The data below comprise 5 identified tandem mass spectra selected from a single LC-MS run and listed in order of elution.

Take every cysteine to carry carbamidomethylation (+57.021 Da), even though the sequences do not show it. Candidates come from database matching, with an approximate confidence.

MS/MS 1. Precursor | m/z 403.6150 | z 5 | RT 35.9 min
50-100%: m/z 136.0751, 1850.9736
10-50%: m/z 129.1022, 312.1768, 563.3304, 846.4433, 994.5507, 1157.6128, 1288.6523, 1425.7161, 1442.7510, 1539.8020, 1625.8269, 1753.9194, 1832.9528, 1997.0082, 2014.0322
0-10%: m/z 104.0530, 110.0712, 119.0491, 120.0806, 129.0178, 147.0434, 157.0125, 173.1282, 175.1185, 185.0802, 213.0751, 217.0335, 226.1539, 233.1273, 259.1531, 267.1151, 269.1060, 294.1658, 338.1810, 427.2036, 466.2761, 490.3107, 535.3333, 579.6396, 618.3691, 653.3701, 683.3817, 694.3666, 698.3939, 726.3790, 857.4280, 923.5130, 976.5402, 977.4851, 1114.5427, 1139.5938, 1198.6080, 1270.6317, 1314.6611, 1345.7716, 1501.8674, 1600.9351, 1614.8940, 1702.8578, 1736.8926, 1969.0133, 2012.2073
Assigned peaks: 175.1185 = y1, 312.1768 = y2, 427.2036 = y3, 653.3701 = y5, 923.5130 = y7, 994.5507 = y8, 1157.6128 = y9, 1288.6523 = y10, 1425.7161 = y11, 1625.8269 = y13, 1753.9194 = y14, 1850.9736 = y15, 857.4280 = b7, 1702.8578 = b14, 294.1658 = y2-H2O, 976.5402 = y8-H2O, 1139.5938 = y9-H2O, 1270.6317 = y10-H2O, 1736.8926 = y14-NH3, 1832.9528 = y15-H2O, 233.1273 = a2, 2014.0322 = precursor, 226.1539 = int(PK), 269.1060 = int(HM), 338.1810 = int(SLH), 466.2761 = int(KSLH), 563.3304 = int(PKSLH), 694.3666 = int(PKSLHM), 104.0530 = imm(M), 110.0712 = imm(H), 136.0751 = imm(Y)
Rank 1: YPKSLHMYANRLLDHR
Assignment confidence: very strong
Runners-up: none
Stretches of unproven order: S4-L5, N10-R11

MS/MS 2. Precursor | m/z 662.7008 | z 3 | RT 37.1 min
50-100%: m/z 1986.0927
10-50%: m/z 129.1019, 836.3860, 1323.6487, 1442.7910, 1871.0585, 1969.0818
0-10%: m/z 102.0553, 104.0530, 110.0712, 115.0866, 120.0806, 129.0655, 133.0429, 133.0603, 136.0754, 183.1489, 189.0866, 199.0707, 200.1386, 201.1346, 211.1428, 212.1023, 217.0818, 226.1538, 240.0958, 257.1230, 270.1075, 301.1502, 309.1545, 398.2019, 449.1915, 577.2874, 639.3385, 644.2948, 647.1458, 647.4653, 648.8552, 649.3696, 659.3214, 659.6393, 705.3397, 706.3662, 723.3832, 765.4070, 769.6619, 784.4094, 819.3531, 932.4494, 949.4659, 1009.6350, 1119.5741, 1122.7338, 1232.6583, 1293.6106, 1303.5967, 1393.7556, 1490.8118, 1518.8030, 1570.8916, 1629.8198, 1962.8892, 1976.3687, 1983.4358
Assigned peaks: 133.0603 = y1, 449.1915 = y3, 577.2874 = y4, 705.3397 = y5, 836.3860 = y6, 949.4659 = y7, 1119.5741 = y9, 1232.6583 = y10, 1442.7910 = y12, 1570.8916 = y13, 1871.0585 = y16, 217.0818 = b2, 819.3531 = y6-NH3, 932.4494 = y7-NH3, 199.0707 = b2-H2O, 270.1075 = b3-H2O, 398.2019 = b4-H2O, 189.0866 = a2, 1986.0927 = precursor, 104.0530 = imm(M), 133.0429 = imm(C(cam))
Rank 1: DTAKKPIIGILMQKCRN
Assignment confidence: strong
Runners-up: none
Stretches of unproven order: A3-K4, P6-I7, G9-I10, C15-R16

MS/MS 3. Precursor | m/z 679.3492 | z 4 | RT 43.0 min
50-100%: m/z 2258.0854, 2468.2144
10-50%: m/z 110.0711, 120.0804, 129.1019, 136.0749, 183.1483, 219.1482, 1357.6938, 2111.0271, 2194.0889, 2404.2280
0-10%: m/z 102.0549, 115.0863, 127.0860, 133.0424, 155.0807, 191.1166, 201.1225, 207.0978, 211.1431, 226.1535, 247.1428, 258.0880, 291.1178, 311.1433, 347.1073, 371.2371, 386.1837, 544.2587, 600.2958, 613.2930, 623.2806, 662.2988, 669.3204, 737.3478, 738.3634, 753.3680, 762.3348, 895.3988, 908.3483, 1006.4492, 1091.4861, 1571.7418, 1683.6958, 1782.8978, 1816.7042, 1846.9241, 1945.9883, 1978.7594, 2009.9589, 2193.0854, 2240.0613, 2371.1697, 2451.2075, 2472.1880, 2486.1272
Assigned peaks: 1846.9241 = y15, 2009.9589 = y16, 2111.0271 = y17, 2258.0854 = y18, 753.3680 = y18+++, 2371.1697 = y19, 2468.2144 = y20, 247.1428 = b2, 2194.0889 = y18-CH4SO, 2240.0613 = y18-H2O, 2404.2280 = y20-CH4SO, 2451.2075 = y20-NH3, 219.1482 = a2, 183.1483 = int(PI-CO), 211.1431 = int(PI), 102.0549 = imm(E), 120.0804 = imm(F), 136.0749 = imm(Y)
Rank 1: FVPIFTYGELQRM[Oxidation]QEKERNKGQ
Assignment confidence: strong
Runners-up: none
Stretches of unproven order: F1-V2, G8-Q22

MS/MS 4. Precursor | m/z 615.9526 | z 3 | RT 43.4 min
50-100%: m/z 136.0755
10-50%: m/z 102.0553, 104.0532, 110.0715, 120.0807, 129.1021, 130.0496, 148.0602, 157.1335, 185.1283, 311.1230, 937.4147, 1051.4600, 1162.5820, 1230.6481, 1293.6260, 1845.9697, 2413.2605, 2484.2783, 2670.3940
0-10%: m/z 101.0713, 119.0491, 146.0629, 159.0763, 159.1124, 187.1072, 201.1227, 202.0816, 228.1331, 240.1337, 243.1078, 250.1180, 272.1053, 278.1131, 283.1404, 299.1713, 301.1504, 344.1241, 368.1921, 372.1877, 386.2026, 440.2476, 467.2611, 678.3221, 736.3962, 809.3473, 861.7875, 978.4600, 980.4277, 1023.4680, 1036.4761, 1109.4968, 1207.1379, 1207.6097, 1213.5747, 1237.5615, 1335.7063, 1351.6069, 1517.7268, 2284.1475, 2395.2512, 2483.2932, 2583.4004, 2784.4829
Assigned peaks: 148.0602 = y1, 311.1230 = y2, 185.1283 = b2, 299.1713 = b3, 386.2026 = b4, 1162.5820 = b11, 1293.6260 = b12, 130.0496 = y1-H2O, 980.4277 = y8-H2O, 368.1921 = b4-H2O, 467.2611 = b5-H2O, 1517.7268 = b14-H2O, 157.1335 = a2, 283.1404 = int(NSV-H2O), 301.1504 = int(NSV), 372.1877 = int(NSVA), 101.0713 = imm(Q), 102.0553 = imm(E), 104.0532 = imm(M), 136.0755 = imm(Y)
Rank 1: ALNSVAYERSAMQNYE
Assignment confidence: strong
Runners-up: none
Stretches of unproven order: A1-L2, V5-A11, Q13-N14

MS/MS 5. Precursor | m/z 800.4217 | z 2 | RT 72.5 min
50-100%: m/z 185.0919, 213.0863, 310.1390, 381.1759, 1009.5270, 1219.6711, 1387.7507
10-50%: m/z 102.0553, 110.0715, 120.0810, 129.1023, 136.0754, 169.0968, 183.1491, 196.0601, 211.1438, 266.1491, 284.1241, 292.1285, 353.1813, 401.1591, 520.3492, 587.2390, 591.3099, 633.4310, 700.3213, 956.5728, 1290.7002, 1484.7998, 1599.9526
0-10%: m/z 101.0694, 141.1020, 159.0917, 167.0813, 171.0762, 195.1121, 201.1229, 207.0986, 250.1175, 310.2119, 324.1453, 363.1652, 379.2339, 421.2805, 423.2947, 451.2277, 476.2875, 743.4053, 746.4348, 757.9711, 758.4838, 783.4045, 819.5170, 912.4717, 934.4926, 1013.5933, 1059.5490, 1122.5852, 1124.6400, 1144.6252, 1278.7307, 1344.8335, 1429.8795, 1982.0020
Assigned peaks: 401.1591 = y4, 587.2390 = y5, 700.3213 = y6, 912.4717 = y8, 1009.5270 = y9, 1219.6711 = y11, 1290.7002 = y12, 1387.7507 = y13, 1484.7998 = y14, 213.0863 = b2, 310.1390 = b3, 381.1759 = b4, 591.3099 = b6, 1013.5933 = b10, 292.1285 = b3-H2O, 363.1652 = b4-H2O, 185.0919 = a2, 353.1813 = a4, 141.1020 = int(PA-CO), 169.0968 = int(PA), 183.1491 = int(PL-CO), 195.1121 = int(PP), 211.1438 = int(PL), 266.1491 = int(PPA), 310.2119 = int(PLV), 324.1453 = int(WH), 379.2339 = int(PAPL), 421.2805 = int(PLPL), 423.2947 = int(LPLV), 476.2875 = int(PPAPL), 520.3492 = int(PLPLV), 633.4310 = int(PLPLVI), 746.4348 = int(PLVIWH), 110.0715 = imm(H), 159.0917 = imm(W)
Rank 1: DPPAPLPLVIWHGMG
Assignment confidence: very strong
Runners-up: none
Stretches of unproven order: P5-L6, L8-V9, H12-G15

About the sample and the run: The origin of the sample is Homo sapiens. The study asks whether the peptide hormone content of the human jejunum changes after total gastrectomy, which could explain the raised plasma GLP-1 and PYY seen after surgery. Jejunal biopsies taken at surgery were compared with endoscopic biopsies from the same site after surgery, using intact-peptide LC-MS/MS. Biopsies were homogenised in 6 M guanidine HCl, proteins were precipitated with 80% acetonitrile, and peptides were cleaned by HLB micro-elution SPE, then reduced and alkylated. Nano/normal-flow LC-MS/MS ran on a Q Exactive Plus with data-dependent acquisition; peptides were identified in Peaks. Sample details: material: jejunum biopsy tissue; extract: peptides, guanidine HCl homogenate, acetonitrile precipitation, HLB solid phase extraction, reduced and alkylated. The peptides under study were measured in the absence of a protease digestion step.